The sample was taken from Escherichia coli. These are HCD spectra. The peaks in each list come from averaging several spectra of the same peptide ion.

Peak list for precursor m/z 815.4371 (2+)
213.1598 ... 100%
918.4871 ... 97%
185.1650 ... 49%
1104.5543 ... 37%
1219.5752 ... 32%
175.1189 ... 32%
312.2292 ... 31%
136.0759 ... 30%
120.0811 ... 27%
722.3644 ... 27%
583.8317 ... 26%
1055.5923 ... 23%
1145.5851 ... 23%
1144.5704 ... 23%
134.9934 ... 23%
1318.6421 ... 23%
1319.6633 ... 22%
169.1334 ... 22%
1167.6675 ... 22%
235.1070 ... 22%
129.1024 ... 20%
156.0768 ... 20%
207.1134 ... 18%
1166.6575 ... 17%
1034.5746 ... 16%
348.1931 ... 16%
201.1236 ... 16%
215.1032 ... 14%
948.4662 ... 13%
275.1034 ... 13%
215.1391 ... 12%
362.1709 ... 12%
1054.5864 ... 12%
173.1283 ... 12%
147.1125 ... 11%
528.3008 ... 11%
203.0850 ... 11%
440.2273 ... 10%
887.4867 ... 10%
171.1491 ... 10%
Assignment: VLVVDGEPVPYCLAR (almost certain)
Modifications: none
Chemical formula: C74H120N18O21S
Intensity explained: 51%
Bond coverage: 7 of 14
Stretches of unproven order: V1-L2, G6-E7, P8-V9, P10-A14
Fragment matches:
y1	175.12
y6	722.36
y8	918.49
y10	1104.55
y11	1219.58
y12	1318.64
b2	213.16
b3	312.23
a2	185.17
int(VD)	215.10
imm. Y	136.08
y12 iso1	1319.66